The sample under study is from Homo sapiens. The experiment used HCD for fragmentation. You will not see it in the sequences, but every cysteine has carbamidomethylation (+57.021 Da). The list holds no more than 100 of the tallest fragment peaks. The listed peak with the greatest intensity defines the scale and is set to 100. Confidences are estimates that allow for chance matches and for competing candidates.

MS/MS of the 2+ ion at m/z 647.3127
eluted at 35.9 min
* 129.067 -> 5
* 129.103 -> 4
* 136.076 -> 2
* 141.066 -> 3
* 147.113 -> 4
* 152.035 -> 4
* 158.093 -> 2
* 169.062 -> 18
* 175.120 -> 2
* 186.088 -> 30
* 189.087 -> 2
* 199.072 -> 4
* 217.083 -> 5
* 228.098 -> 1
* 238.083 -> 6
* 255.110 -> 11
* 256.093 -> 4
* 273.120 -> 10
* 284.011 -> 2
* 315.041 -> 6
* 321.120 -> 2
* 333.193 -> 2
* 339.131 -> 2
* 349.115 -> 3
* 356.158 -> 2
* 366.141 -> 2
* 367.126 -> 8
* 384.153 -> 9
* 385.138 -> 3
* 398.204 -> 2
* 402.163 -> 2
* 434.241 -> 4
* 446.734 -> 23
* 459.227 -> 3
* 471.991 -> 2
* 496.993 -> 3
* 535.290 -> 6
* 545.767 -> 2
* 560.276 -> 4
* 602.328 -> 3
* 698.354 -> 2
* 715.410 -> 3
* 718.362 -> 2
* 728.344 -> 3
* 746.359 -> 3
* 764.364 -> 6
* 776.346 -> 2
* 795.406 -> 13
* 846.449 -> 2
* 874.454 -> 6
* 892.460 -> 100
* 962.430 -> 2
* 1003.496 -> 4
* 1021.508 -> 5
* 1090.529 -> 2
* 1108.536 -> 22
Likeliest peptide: GQSEPPYTTWK, probability 0.99
Mods: none
Molecular formula: C59H84N14O19
Calculated mass: 1292.6037 Da
Bond coverage: 9 of 10
Protein match: Nocturnin (NOCT, Q9UK39)
Location: 355-365
Taxon: Homo sapiens
Observed mass: 1292.611 Da
Stretches of unproven order: G1-Q2
Peak identities: y1 = 147.113; y2 = 333.193; y3 = 434.241; y4 = 535.290; y5 = 698.354; y6 = 795.406; y6++ = 398.204; y7 = 892.460; y7++ = 446.734; y8 = 1021.508; y9 = 1108.536; b2 = 186.088; b3 = 273.120; b4 = 402.163; y1-H2O = 129.103; y7-H2O = 874.454; y8-H2O = 1003.496; y9-H2O = 1090.529; y9-H2O++ = 545.767; b2-NH3 = 169.062; b3-H2O = 255.110; b3-NH3 = 256.093; b4-H2O = 384.153; b4-NH3 = 385.138; a2 = 158.093; internal SE-CO = 189.087; internal SE-H2O = 199.072; internal SE = 217.083; internal PPYT = 459.227; internal PPYTT = 560.276; internal PPYTTW = 746.359; Imm-Y = 136.076